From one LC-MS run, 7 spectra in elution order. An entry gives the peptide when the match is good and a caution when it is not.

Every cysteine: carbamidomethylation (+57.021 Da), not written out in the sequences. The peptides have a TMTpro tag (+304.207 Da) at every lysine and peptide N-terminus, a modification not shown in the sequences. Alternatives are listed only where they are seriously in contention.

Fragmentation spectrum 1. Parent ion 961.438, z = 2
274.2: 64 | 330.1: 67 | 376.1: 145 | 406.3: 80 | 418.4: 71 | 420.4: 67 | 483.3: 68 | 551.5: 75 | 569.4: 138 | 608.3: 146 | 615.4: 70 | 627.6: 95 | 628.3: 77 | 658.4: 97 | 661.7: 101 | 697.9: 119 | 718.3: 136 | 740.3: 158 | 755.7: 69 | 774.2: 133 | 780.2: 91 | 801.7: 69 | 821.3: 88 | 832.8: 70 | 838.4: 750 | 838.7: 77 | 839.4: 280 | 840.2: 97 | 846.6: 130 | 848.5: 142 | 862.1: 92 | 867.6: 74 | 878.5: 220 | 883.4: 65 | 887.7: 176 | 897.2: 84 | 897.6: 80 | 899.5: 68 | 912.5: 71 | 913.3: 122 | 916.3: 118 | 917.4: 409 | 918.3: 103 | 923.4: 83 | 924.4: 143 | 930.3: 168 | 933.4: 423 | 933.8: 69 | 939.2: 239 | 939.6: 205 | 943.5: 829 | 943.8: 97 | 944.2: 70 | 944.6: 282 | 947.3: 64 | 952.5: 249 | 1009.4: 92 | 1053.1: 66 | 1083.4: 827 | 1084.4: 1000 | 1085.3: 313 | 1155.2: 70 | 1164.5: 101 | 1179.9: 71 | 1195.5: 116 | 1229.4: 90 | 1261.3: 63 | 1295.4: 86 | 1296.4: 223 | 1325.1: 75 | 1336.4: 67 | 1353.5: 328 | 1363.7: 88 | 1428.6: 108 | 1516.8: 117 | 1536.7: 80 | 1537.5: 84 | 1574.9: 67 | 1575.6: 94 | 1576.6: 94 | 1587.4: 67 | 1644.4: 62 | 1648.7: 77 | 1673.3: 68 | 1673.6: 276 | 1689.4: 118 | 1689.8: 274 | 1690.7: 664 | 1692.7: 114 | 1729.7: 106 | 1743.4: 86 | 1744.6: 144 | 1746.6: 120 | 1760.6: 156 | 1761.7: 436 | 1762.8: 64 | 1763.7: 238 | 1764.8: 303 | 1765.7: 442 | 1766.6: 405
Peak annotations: 912.5 is y7, 1083.4 is y9 +GN, 1295.4 is y11 +PD, 406.3 is b1 +T, 569.4 is b2 +Y, 838.4 is b5 +GPD, 1009.4 is b7 +GN, 1195.5 is b8 +W, 1574.9 is b11 +SYE, 1689.8 is b12 +D, 1746.6 is b13 +G, 330.1 is y3-NH3, 608.3 is b3-H2O, 1428.6 is b10-NH3, 1729.7 is b13-NH3, 867.6 is a6
Best candidate: TYGPDGNWSYEDGR picked at isotope +1
Reliability: 80%
Competing matches: another sequence or form (confidence 20%)

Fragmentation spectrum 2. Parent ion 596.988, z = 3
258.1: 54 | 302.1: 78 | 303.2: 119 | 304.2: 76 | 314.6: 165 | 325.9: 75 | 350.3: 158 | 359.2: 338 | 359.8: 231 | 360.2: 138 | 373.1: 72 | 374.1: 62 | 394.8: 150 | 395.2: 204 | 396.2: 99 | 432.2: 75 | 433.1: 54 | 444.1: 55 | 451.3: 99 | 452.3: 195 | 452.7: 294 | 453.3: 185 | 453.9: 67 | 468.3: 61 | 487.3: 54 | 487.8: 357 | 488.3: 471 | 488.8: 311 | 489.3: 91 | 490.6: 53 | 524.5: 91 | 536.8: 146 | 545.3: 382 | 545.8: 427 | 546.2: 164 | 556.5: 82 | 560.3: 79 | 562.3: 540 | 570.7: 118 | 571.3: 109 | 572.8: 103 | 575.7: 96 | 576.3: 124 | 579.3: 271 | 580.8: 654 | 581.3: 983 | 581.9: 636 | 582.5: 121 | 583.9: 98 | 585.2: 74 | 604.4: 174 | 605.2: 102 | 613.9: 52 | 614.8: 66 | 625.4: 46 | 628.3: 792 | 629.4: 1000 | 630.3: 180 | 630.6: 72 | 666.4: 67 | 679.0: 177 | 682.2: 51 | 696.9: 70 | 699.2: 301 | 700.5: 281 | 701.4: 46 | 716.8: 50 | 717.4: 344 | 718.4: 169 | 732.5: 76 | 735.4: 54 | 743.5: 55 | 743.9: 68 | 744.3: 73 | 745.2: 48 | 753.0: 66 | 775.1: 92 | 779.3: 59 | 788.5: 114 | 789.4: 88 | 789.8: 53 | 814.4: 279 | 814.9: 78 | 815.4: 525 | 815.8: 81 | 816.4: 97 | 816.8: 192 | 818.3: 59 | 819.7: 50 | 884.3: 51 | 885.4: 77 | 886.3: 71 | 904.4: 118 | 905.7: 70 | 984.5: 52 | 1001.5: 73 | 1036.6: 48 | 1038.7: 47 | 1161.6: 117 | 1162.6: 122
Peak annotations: 303.2 is y2 +QR, 432.2 is y3 +E, 628.3 is y5 +PV, 699.2 is y6 +A, 814.4 is y7 +D, 604.4 is b3 +LDA, 717.4 is b4 +I, 788.5 is b5 +A, 488.3 is b7^2 +DA, 545.8 is b8^2 +D, 581.3 is b9^2 +A, 629.4 is b10^2 +P, 679.0 is b11^2 +V, 743.5 is b12^2 +E, 576.3 is a3, 718.4 is b4 M+1
Best candidate: LDAIADADAPVEQR picked at isotope +1
Reliability: 90%

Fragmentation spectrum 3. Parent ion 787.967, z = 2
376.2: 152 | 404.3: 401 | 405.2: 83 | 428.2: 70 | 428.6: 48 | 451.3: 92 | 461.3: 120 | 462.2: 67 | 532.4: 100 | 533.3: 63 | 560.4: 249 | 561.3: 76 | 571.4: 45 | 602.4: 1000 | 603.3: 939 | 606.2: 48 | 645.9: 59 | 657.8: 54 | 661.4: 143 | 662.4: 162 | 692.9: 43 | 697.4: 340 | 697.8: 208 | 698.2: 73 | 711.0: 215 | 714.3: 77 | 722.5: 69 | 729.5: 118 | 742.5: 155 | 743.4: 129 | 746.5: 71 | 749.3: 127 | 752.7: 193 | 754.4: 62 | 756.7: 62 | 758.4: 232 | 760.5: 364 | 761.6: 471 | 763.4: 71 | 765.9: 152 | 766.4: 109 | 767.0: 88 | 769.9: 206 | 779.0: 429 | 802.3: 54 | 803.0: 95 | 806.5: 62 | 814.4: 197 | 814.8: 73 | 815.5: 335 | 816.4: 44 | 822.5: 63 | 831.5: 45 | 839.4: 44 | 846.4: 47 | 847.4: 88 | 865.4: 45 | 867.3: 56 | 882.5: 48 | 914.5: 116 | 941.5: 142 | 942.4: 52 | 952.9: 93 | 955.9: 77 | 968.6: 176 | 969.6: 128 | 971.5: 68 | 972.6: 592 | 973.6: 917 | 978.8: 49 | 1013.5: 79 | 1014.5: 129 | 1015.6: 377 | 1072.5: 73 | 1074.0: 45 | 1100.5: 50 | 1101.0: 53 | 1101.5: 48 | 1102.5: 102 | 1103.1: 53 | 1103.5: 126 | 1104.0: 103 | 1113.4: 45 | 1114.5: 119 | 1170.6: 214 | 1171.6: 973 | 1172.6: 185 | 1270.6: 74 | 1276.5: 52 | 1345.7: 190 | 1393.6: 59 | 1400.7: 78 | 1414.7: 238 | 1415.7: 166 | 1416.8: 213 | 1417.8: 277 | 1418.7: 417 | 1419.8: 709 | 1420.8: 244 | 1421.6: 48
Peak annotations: 602.4 is y6, 814.4 is y8 +PD, 1014.5 is y10 +TV, 1170.6 is y12 +GV, 404.3 is b1 +V, 461.3 is b2 +G, 560.4 is b3 +V, 661.4 is b4 +T, 760.5 is b5 +V, 972.6 is b7 +PD, 428.2 is y4-H2O, 742.5 is b5-H2O, 376.2 is a1, 532.4 is a3, 405.2 is b1 M+1, 561.3 is b3 M+1
Best candidate: VGVTVPDVGTGLR picked at isotope +1
Reliability: 99%

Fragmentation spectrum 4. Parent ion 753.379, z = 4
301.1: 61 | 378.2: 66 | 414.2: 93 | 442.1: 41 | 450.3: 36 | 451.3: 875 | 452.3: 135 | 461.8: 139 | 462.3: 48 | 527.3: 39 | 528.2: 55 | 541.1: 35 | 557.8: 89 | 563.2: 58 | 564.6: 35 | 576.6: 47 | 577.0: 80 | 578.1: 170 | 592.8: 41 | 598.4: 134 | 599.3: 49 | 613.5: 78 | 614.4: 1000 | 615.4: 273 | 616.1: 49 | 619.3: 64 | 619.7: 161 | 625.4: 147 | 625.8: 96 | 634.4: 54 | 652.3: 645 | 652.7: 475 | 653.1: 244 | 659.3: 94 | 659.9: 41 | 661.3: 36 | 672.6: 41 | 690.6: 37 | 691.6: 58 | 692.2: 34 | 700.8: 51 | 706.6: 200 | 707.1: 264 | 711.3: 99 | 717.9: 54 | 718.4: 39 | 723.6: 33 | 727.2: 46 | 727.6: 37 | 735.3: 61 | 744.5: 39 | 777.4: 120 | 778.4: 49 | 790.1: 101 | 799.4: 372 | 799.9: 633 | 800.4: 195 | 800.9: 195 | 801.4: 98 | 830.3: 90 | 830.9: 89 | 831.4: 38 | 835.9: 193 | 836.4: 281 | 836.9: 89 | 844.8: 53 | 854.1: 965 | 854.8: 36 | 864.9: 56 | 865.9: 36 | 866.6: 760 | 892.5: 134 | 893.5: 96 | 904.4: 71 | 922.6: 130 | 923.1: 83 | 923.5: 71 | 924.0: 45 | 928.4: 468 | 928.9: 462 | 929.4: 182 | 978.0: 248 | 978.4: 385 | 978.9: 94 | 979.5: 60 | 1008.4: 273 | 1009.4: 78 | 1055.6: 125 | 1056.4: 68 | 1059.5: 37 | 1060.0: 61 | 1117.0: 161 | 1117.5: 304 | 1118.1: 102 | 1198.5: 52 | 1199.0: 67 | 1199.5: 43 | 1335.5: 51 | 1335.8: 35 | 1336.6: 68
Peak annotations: 451.3 is y1 +K, 614.4 is y2 +Y, 777.4 is y3 +Y, 892.5 is y4 +D, 1055.6 is y5 +Y, 578.1 is y6^2 +V, 836.4 is b14^2, 928.4 is b16^2 +GQ, 978.4 is b17^2 +V, 1059.5 is b18^2 +Y, 1117.0 is b19^2 +D, 452.3 is y1 M+1, 615.4 is y2 M+1, 778.4 is y3 M+1, 893.5 is y4 M+1, 1056.4 is y5 M+1
Best candidate: DATEAGAVDAHWAAGQVYDYYK picked at isotope +1
Reliability: 90%

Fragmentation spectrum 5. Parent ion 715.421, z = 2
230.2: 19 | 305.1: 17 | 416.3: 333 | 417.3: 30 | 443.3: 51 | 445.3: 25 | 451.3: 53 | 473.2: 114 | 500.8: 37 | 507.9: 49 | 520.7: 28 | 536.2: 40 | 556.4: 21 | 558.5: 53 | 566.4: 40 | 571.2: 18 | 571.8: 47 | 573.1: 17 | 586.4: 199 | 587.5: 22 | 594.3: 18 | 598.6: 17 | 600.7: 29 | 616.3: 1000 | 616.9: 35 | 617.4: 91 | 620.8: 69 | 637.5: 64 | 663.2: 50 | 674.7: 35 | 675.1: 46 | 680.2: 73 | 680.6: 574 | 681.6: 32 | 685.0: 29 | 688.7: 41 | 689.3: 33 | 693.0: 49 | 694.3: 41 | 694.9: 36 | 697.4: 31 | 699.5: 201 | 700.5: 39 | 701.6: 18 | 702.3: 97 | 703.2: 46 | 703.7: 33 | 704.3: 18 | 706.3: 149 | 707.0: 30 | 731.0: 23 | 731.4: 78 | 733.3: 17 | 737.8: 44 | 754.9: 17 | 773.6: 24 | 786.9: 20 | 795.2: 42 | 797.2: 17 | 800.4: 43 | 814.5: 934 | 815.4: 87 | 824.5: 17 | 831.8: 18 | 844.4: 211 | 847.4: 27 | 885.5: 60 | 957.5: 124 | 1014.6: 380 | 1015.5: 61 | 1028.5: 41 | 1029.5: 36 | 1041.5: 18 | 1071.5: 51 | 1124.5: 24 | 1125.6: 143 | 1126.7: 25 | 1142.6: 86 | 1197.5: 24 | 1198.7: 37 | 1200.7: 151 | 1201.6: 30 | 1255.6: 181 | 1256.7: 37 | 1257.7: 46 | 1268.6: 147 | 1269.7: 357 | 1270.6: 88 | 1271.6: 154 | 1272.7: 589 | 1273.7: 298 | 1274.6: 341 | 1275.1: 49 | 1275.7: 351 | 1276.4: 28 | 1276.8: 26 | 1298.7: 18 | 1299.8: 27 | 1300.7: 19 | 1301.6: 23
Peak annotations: 416.3 is y4, 616.3 is y6 +AE, 731.4 is y7 +D, 844.4 is y8 +L, 957.5 is y9 +L, 1028.5 is y10 +A, 473.2 is b2 +PA, 586.4 is b3 +L, 699.5 is b4 +L, 814.5 is b5 +D, 885.5 is b6 +A, 1014.6 is b7 +E, 1071.5 is b8 +G, 1142.6 is b9 +A, 1255.6 is b10 +L, 1124.5 is b9-H2O, 1125.6 is b9-NH3, 445.3 is a2, 558.5 is a3, 706.3 is prec-H2O^2, 417.3 is y4 M+1, 587.5 is b3 M+1, 700.5 is b4 M+1, 815.4 is b5 M+1, 1015.5 is b7 M+1, 1126.7 is b9-NH3 M+1, 1256.7 is b10 M+1
Best candidate: PALLDAEGALR
Reliability: 99%

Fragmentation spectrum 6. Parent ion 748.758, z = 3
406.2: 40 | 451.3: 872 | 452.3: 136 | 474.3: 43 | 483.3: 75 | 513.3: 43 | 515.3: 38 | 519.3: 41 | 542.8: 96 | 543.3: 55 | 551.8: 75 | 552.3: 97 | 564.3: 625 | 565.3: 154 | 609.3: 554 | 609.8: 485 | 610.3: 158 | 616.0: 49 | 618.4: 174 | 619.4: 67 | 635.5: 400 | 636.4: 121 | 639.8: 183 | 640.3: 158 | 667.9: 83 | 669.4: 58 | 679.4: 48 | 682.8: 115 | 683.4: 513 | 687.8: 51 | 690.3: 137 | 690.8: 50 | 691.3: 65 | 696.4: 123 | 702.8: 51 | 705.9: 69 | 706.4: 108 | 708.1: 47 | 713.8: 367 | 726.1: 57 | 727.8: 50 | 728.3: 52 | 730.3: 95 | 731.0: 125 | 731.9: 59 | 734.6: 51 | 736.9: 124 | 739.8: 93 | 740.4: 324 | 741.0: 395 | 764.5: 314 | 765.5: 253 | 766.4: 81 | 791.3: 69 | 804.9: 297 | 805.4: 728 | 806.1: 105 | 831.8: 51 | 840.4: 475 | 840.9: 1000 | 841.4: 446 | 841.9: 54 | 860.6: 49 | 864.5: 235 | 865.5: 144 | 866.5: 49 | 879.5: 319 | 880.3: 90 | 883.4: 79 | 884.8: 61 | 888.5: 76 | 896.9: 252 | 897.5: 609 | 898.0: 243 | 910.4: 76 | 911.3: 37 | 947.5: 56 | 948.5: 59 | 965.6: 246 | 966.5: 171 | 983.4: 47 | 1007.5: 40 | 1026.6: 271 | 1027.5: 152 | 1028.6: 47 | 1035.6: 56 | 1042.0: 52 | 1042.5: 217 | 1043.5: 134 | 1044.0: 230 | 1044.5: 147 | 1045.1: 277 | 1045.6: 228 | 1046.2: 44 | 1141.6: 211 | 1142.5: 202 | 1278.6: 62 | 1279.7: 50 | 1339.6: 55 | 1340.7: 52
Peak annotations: 451.3 is y1 +K, 564.3 is y2 +I, 635.5 is y3 +A, 764.5 is y4 +E, 879.5 is y5 +D, 1026.6 is y6 +F, 1141.6 is y7 +D, 1278.6 is y8 +H, 639.8 is y8^2, 690.3 is y9^2 +T, 739.8 is y10^2 +V, 406.2 is b1 +T, 519.3 is b2 +I, 618.4 is b3 +V, 864.5 is b5 +FV, 965.6 is b6 +T, 551.8 is b7^2 +H, 609.3 is b8^2 +D, 682.8 is b9^2 +F, 840.9 is b12^2 +DEA, 896.9 is b13^2 +I, 542.8 is b7-H2O^2 or y11^3, 452.3 is y1 M+1, 565.3 is y2 M+1, 619.4 is b3 M+1, 636.4 is y3 M+1, 865.5 is b5 M+1, 880.3 is y5 M+1, 966.5 is b6 M+1, 1027.5 is y6 M+1, 1279.7 is y8 M+1
Best candidate: TIVFVTHDFDEAIK picked at isotope +1
Reliability: 99%

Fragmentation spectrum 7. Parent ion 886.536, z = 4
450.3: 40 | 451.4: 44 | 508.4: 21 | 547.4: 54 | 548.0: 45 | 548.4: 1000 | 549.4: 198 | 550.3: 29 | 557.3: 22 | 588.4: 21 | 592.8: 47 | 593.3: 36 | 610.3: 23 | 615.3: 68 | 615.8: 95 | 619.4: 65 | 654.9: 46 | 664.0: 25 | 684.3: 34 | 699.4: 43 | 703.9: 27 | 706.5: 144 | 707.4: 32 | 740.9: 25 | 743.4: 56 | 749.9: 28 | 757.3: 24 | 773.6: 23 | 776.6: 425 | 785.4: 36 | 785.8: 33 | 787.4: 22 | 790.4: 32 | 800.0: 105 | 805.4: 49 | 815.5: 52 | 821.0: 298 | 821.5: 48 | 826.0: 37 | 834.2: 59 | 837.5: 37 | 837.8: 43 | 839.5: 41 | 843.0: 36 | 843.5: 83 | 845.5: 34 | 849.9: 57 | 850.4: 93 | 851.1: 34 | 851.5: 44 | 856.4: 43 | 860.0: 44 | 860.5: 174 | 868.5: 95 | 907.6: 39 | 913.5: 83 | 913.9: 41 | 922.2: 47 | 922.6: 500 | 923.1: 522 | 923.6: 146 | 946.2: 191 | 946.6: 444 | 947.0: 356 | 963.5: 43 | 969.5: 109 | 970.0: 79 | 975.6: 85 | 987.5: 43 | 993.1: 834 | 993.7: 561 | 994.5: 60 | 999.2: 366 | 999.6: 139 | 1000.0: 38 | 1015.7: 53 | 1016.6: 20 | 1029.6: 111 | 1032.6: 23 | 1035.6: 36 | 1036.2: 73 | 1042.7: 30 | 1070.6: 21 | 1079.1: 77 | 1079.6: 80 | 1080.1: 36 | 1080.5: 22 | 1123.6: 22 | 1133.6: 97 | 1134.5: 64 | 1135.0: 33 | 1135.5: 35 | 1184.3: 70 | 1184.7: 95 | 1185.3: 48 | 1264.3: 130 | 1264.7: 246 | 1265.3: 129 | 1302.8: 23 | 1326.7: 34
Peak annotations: 451.4 is y1 +K, 548.4 is y2 +P, 619.4 is y3 +A, 706.5 is y4 +S, 1015.7 is y7 +PIV, 850.4 is y13^2, 1184.7 is b9, 922.6 is b12^2 +LNK, 1079.6 is b15^2 +PES, 1264.7 is b18^2 +PLC, 549.4 is y2 M+1, 707.4 is y4 M+1, 1016.6 is y7 M+1
Best candidate: VGAILLIEALNKPESPLCPIVSAPK picked at isotope +1
Reliability: 99%

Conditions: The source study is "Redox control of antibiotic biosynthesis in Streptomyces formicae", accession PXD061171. Derived from Streptomyces formicae. Experimental condition: material: whole-cell biomass; medium: SFM agar; time: 5 days growth. Digestion: trypsin. Instrument used: Orbitrap Eclipse. Fragmentation used: CID. The fragment scans are low resolution (about ±0.5 m/z).